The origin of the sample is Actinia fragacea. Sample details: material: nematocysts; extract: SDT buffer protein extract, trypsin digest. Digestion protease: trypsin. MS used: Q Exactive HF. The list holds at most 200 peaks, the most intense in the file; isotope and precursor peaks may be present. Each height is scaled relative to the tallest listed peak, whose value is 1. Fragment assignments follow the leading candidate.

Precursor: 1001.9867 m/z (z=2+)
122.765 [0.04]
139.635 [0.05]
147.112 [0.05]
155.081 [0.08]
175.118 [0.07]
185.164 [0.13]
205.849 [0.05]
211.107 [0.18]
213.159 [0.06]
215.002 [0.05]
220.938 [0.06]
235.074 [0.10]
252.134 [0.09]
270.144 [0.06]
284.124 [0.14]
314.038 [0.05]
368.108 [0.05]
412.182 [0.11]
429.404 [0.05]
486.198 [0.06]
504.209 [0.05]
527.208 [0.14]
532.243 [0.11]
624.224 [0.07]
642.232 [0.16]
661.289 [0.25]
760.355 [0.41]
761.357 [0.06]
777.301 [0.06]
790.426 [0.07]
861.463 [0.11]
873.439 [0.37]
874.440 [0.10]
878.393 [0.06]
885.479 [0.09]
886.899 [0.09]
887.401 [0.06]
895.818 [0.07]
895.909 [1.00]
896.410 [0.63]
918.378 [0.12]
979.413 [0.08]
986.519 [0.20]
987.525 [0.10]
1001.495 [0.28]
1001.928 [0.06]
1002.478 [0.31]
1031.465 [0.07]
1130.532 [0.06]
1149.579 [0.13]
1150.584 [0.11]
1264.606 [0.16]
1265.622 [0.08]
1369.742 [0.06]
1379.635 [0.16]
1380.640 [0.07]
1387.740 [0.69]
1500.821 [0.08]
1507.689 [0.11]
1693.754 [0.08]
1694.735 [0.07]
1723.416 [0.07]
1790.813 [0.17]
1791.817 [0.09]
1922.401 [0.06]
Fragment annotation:
175.12 y1 +R
532.24 y4 +NQD
661.29 y5 +E
760.36 y6 +V
873.44 y7 +I
986.52 y8 +L
1149.58 y9 +Y
1264.61 y10 +D
1379.64 y11 +D
1507.69 y12 +Q
1693.75 y14 +GE
1790.81 y15 +P
895.91 y15++
213.16 b2 +IV
1130.53 b10
886.90 y15-H2O++
185.16 a2
155.08 internal PG
284.12 internal PGE
412.18 internal PGEQ
527.21 internal PGEQD
642.23 internal PGEQDD
761.36 y6 M+1
874.44 y7 M+1
887.40 y15-H2O++ M+1
896.41 y15++ M+1
987.53 y8 M+1
1150.58 y9 M+1
1380.64 y11 M+1
1791.82 y15 M+1
Ranked matches:
#1 IVPGEQDDYLIVENQDR | 0.99
Intensity explained: 60%
Bond coverage: 12 of 16
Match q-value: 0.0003
Measured neutral mass: 2001.959 Da
Residues whose order the peaks leave open: I1-V2, G4-E5, N14-D16